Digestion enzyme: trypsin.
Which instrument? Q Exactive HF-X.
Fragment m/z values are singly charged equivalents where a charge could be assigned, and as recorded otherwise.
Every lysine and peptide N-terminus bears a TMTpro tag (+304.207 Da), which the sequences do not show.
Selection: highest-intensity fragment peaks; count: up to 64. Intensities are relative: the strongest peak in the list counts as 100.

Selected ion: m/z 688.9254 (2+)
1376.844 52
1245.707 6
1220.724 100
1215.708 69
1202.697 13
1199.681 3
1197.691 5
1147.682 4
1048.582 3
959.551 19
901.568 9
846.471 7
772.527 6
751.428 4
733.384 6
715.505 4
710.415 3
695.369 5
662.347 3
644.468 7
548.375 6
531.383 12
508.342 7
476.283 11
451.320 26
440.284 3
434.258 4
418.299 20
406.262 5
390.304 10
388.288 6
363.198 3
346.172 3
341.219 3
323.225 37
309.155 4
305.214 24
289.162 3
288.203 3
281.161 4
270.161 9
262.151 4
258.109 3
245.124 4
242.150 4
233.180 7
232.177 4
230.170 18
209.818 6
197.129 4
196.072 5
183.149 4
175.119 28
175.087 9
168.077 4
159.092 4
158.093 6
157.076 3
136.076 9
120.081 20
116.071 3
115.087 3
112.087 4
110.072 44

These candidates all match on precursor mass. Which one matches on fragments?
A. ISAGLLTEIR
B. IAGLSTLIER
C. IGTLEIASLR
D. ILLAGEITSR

D; ILLAGEITSR. b and y ions that find a matching peak: 4 for A, 3 for B, 4 for C and 14 for D.

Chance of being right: 99%
Peaks accounted for: 112.087 immonium R-NH3; 158.093 y1-NH3; 175.119 y1; 242.150 LAG internal; 245.124 y2-NH3; 258.109 AGE internal; 262.151 y2; 305.214 tag ion; 346.172 y3-NH3; 363.198 y3; 390.304 a1; 418.299 b1; 476.283 y4; 531.383 b2; 644.468 b3; 662.347 y6; 715.505 b4; 733.384 y7; 772.527 b5; 846.471 y8; 901.568 b6; 959.551 y9; 1376.844 prec